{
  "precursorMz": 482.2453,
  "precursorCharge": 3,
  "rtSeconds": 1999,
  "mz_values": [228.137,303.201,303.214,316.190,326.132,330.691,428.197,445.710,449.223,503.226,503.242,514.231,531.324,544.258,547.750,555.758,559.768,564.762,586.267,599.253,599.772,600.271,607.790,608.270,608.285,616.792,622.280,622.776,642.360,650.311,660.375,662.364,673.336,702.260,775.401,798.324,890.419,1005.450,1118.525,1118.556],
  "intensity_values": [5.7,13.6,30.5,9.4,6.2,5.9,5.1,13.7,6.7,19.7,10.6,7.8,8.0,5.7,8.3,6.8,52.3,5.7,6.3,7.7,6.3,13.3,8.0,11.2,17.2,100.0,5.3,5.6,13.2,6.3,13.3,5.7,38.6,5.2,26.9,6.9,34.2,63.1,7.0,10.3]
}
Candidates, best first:
1. VLNLDDDEIDKR, probability 0.99
Theoretical neutral mass: 1443.7205 Da | Error: -4.5 ppm | Share of listed intensity explained: 72% | Observed mass: 1443.714 Da
Ion assignments: y2+ +KR = 303.214; y4+ +ID = 531.324; y5+ +E = 660.375; y5++ = 330.691; y6+ +D = 775.401; y7+ +D = 890.419; y7++ = 445.710; y8+ +D = 1005.450; y8++ = 503.226; y9+ +L = 1118.525; y9++ = 559.768; y10++ +N = 616.792; y11++ +L = 673.336; y11+++ = 449.223; y5-H2O+ = 642.360; y10-H2O++ = 607.790; y10-NH3++ = 608.285

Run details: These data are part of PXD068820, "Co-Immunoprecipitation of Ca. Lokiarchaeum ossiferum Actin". The sample originates from Candidatus Lokiarchaeum ossiferum. Sample conditions: material: formaldehyde-crosslinked cell lysate; treatment: IgG beads (control); extract: immunoprecipitation, on-bead digest. The proteins had been digested by trypsin. Data acquired on timsTOF HT.